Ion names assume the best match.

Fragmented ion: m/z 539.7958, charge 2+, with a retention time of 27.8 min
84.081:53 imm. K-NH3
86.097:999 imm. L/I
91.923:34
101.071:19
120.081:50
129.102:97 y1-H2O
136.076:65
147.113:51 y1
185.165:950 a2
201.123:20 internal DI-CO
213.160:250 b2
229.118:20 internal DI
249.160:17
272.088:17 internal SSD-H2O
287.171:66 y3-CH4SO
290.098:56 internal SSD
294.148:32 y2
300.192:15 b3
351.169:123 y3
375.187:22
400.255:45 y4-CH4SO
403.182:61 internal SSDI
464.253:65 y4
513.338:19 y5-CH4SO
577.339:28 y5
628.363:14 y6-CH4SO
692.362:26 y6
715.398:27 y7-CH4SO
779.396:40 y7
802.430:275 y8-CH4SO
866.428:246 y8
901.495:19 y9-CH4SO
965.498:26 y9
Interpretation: LVSSDIIGM(ox)K, 0.99
Precursor error: +2.8 ppm; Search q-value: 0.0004; Residues the ladder does not order: none

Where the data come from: Enzyme: trypsin. Instrument = Q Exactive HF.